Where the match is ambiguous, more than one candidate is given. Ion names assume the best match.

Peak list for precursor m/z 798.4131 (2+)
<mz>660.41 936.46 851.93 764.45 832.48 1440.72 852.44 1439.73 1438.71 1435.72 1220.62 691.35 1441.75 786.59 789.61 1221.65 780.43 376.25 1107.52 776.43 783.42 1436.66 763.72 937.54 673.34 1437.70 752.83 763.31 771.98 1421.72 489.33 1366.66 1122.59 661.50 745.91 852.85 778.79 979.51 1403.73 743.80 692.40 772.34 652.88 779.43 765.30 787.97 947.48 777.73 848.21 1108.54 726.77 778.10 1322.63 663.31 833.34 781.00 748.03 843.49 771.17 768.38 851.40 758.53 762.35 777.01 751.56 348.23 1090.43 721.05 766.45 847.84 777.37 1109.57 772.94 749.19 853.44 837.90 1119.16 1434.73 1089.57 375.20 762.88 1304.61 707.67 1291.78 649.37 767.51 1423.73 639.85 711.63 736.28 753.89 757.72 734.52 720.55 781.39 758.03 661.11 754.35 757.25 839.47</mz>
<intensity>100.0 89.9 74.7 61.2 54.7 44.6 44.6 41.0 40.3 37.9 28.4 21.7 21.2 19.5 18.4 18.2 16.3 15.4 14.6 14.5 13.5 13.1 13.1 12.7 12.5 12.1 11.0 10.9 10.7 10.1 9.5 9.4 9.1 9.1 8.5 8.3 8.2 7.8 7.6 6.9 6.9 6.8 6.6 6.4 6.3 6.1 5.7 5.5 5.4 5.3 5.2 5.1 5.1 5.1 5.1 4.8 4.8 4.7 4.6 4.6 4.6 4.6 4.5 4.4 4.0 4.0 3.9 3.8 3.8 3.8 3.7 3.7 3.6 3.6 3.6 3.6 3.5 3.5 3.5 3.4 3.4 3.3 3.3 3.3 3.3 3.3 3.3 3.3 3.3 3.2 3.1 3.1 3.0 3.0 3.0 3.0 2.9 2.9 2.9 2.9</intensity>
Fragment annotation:
348.23: a1
375.20: y3
376.25: b1
489.33: b2
649.37: b3
660.41: y5
764.45: b4
765.30: b4 isotope
789.61: precursor-18^2+
832.48: y7
833.34: y7 isotope
936.46: b6
937.54: b6 isotope
947.48: y8
1089.57: y9-18
1107.52: y9
1108.54: y9 isotope
1122.59: b7
1220.62: y10
1221.65: b8
1304.61: b9-18
1322.63: b9
1403.73: b10-18
1421.72: b10
Best match: (tmtpro)-AIC(cam)DGDWVTVR, probability 99%
Monoisotopic mass: 1594.8098 Da
Explained intensity: 40%
Bond coverage: 9 of 10
Taxon: Streptomyces formicae
Measured neutral mass: 1594.812 Da
Specificity: one end was not made by the enzyme
Stretches of unproven order: G5-D6

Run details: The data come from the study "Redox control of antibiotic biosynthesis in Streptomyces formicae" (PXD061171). The sample was prepared from Streptomyces formicae. Experimental condition: material: whole-cell biomass; medium: SFM agar; time: 5 days growth. Proteins were proteolysed with trypsin. Spectra from Orbitrap Eclipse, fragmentation method CID. Fragment m/z values are accurate only to about 0.5.